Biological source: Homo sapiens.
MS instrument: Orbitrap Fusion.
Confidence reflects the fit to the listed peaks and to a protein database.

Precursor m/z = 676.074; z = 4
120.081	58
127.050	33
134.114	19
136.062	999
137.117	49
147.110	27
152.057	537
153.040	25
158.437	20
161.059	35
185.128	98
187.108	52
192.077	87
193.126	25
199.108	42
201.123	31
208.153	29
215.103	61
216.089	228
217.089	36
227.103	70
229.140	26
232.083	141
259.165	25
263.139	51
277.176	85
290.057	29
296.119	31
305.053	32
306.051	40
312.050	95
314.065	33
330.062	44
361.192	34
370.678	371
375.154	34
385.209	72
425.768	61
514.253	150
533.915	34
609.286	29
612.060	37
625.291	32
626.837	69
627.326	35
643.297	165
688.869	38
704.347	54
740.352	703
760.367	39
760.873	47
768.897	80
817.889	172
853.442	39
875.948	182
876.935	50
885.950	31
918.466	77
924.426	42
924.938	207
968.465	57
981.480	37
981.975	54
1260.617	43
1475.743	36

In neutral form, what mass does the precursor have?
In daltons, 2700.267, from (m/z − 1.00728) × 4.

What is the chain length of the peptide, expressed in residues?
The peptide is 24 residues long.

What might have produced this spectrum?
K(+8)AS(ph)PEAASTPR(+10)DPIDVDLPEEAER(+10) - 95%

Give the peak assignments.
740.35 is y6, 370.68 is y6^2+, 924.94 is b17^2+, 875.95 is b17-H3PO4^2+, 817.89 is b15^2+, 643.30 is y5, 514.25 is y4, 185.13 is y1, 277.18 is b3-H3PO4, 768.90 is b15-H3PO4^2+, 385.21 is y3, 227.10 is internal-PE, 215.10 is internal-DV, 968.47 is y8, 981.98 is b18^2+ iso1, 187.11 is internal-DV-CO, 876.94 is y15-H2O^2+, 760.87 is b14^2+ iso1, 199.11 is internal-TP, 853.44 is y7, 760.37 is b14^2+, 981.48 is b18^2+, 375.15 is b3, 625.29 is y5-H2O, 885.95 is y15^2+, 208.15 is b2

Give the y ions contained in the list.
y1, y3, y4, y5, y6, y7, y8 and y15.